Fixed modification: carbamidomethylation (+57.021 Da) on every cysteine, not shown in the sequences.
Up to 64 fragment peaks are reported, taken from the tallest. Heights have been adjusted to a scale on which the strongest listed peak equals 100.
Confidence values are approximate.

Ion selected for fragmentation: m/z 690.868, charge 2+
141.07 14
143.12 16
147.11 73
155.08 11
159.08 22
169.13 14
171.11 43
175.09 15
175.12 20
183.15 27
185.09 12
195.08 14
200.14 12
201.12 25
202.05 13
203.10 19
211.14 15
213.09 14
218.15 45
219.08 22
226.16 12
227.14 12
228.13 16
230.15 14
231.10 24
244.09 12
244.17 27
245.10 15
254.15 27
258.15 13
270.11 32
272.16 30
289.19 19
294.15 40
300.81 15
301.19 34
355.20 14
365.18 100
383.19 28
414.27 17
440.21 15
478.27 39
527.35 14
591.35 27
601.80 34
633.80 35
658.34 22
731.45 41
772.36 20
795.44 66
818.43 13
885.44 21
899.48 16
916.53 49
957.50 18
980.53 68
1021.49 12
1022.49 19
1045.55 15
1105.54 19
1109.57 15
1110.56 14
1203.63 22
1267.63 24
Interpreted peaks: {"internal GT-H2O": 141.07, "a2": 143.12, "y1": 147.11, "internal GT": 159.08, "b2": 171.11, "internal TE-CO": 203.10, "internal TE-H2O": 213.09, "internal AM(+15.99)": 219.08, "y2-CH4SO": 230.15, "internal TE": 231.10, "a3": 244.17, "b3-H2O": 254.15, "b3": 272.16, "y2": 294.15, "y3-CH4SO": 301.19, "y3": 365.18, "b4-H2O": 383.19, "y4-CH4SO": 414.27, "b5-H2O": 440.21, "y4": 478.27, "y5-CH4SO": 527.35, "y5": 591.35, "y7-CH4SO": 731.45, "b8-H2O": 772.36, "y7": 795.44, "b9-H2O": 885.44, "y9-CH4SO": 916.53, "y9": 980.53, "y10": 1109.57, "y12": 1267.63}
What it could be:
1. IGTEGQGFLIAM(+15.99)K (high)
Chemical formula: C61H101N15O19S; Monoisotopic mass: 1379.7119 Da; Intensity explained: 61%; Bond coverage: 10 of 12

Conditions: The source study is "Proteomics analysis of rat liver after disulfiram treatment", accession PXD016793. Sample origin: Rattus norvegicus. Conditions of this sample: strain: Sprague-Dawley; material: liver; treatment: none (standard diet alone); dose: 0 mg/kg body weight; medium: standard diet; time: 12 weeks. Peptides were generated by digestion with trypsin. Setup: Q Exactive, HCD.